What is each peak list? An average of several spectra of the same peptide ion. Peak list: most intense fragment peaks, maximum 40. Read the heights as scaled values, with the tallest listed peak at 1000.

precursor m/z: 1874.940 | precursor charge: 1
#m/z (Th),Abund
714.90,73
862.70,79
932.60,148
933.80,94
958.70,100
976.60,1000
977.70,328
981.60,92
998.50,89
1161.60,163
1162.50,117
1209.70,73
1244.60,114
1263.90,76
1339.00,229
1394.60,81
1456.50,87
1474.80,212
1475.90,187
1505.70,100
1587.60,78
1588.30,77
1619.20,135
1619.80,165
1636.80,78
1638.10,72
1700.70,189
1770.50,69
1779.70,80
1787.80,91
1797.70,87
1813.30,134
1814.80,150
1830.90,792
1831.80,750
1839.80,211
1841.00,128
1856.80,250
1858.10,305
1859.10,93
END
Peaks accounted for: 976.60 y8, 1394.60 y12, 1636.80 y14, 998.50 b9, 1161.60 b10, 1474.80 b13, 1700.70 b15, 958.70 y8-H2O, 1619.80 y14-NH3, 1244.60 b11-H2O, 1456.50 b13-H2O, 1858.10 parent-NH3, 977.70 y8 13C, 1162.50 b10 13C, 1475.90 b13 13C
Suggested sequence: THNQGVFDVYTPDILR
Estimated confidence: 99%
Chemical formula: C84H127N23O26
Calculated monoisotopic mass: 1873.9323 Da
Matched intensity: 44%
Protein's organism: Escherichia coli
Order taken from the database: T1-H2, N3-Q4, G5-D8, T11-D13

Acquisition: Sample organism: Escherichia coli. Fragmentation | CID. MS2 resolution: low (0.5 m/z tolerance).